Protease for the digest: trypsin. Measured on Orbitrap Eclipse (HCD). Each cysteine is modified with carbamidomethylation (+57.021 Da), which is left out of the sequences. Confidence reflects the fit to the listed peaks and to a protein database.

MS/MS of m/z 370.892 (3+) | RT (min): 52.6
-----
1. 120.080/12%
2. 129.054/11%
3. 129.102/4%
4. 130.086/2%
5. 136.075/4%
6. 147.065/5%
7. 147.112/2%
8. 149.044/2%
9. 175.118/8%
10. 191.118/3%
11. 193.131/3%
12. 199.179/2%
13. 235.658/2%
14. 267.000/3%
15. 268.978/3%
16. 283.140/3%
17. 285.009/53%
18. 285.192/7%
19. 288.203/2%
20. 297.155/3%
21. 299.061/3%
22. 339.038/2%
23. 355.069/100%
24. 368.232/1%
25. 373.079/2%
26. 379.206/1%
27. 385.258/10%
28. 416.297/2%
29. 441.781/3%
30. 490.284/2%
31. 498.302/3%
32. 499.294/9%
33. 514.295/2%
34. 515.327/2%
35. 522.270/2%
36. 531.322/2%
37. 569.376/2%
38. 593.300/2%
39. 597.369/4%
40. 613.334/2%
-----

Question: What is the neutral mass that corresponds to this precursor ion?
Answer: Using (m/z − 1.00728) × 3, the mass is 1109.654 Da.

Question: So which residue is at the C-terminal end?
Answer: Arginine (R)

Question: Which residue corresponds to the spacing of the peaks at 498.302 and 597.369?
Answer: Taking the difference yields 99.067, in agreement with valine (V), residue mass 99.068.

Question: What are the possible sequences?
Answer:
#1 LDRLVEPLR 0.99

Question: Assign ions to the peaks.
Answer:
175.118: y1
193.131: y3++
288.203: y2
368.232: y3-NH3
385.258: y3
441.781: y7++
490.284: y8-H2O++
498.302: b4
499.294: y8++
514.295: y4
569.376: a5
597.369: b5

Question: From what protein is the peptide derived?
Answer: Cullin-associated NEDD8-dissociated protein 1 isoform X2 (Cand1, A0A9J7F529), residues 1142 to 1150 (shared; other genes: 1).

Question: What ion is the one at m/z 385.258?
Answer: m/z 385.258 is assigned as y3, that is, the last 3 residues (PLR), charge 1+.

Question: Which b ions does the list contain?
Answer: b4 and b5.